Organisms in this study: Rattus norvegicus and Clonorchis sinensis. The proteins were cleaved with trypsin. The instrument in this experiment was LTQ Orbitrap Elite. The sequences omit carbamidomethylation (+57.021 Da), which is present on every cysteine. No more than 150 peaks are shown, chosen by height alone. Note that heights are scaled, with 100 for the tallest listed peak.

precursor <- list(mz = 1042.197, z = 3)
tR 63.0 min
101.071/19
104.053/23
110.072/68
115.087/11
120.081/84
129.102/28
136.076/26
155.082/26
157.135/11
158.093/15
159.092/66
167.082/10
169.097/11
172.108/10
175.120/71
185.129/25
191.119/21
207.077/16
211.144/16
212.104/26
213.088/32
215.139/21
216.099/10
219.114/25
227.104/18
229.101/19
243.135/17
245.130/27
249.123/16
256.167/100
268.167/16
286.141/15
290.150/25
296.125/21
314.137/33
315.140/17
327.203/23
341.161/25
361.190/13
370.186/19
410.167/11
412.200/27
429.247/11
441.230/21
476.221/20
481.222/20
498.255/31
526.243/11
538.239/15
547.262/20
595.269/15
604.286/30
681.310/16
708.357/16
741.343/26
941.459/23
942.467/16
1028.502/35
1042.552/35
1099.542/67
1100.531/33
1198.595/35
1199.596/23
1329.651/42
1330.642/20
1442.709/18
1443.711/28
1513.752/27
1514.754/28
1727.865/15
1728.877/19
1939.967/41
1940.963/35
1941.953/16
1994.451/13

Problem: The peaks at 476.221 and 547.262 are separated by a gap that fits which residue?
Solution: The step is 71.041; alanine (A) has residue mass 71.037 and matches it.

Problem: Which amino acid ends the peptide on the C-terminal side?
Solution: Arginine, R.

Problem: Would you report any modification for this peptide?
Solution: No modification to report.

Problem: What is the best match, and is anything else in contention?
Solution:
1) AAIAFEGPGWANPDTLALMVASSIHGAWDR | secure

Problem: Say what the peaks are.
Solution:
175.120 y1
290.150 y2
476.221 y3
547.262 y4
604.286 y5
741.343 y6
941.459 y8
1028.502 y9
1099.542 y10
1198.595 y11
1329.651 y12
1442.709 y13
1513.752 y14
1727.865 y16
1939.967 y18
256.167 b3
327.203 b4
158.093 y1-NH3
115.087 a2
155.082 int(GP)
157.135 int(AI-CO)
185.129 int(AI)
191.119 int(AF-CO)
212.104 int(NP)
213.088 int(PD)
215.139 int(TL)
219.114 int(AF)
245.130 int(LM)
296.125 int(PDT-H2O)
314.137 int(PDT)
341.161 int(PGW)
412.200 int(PGWA)
498.255 int(PDTLA)
526.243 int(PGWAN)
104.053 immonium M
110.072 immonium H
120.081 immonium F
159.092 immonium W
942.467 y8 isotope
1199.596 y11 isotope
1443.711 y13 isotope
1514.754 y14 isotope
1728.877 y16 isotope
1940.963 y18 isotope
1941.953 y18 2nd isotope

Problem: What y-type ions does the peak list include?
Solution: y1, y2, y3, y4, y5, y6, y8, y9, y10, y11, y12, y13, y14, y16 and y18.